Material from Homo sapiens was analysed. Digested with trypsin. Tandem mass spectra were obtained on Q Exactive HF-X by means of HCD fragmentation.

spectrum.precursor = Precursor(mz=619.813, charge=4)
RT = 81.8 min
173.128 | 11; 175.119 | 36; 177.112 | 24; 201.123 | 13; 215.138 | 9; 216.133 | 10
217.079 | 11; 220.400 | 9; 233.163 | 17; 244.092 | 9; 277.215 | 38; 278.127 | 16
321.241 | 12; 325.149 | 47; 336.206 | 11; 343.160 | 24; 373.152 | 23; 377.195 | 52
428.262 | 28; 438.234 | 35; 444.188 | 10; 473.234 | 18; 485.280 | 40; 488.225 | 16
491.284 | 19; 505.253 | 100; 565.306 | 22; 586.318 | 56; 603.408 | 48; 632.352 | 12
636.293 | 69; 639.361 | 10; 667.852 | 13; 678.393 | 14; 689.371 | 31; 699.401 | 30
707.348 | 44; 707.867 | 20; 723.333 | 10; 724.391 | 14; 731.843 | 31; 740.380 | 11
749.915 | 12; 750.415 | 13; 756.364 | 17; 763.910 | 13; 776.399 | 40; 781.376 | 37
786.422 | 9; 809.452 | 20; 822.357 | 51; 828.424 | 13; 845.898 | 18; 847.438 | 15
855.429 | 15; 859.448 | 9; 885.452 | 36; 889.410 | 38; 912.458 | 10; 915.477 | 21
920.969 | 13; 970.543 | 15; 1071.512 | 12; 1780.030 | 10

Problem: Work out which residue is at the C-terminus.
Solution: R (arginine).

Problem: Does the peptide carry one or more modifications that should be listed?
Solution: No modifications to list.

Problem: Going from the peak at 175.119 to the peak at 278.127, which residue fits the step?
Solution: They sit 103.008 apart, and that matches cysteine (C) (residue mass 103.009).

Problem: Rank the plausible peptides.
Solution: GASKEILSEVERNLQDAMQVCR 99%

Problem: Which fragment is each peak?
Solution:
173.128 LS-CO internal
175.119 y1+
201.123 LS internal
216.133 SK internal
217.079 SE internal
244.092 QD internal
278.127 y2+
377.195 y3+
473.234 b5+
505.253 y4+
586.318 b6+
636.293 y5+
699.401 b7+
723.333 y12-NH3++
731.843 y12++
763.910 b14++
781.376 y13++
786.422 b8+
822.357 y7+
845.898 y14++
885.452 b16++
889.410 y15++
912.458 b17-NH3++
915.477 b9+
920.969 b17++

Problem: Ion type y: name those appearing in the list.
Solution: y1, y2, y3, y4, y5, y7, y12, y13, y14 and y15.

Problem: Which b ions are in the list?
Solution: b5, b6, b7, b8, b9, b14, b16 and b17.

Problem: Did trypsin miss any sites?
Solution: 2, on the C-terminal side of K4 and R12.

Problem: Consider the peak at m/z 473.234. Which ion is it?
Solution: The signal at m/z 473.234 is annotated b5+: the first 5 residues (GASKE), charge 1+.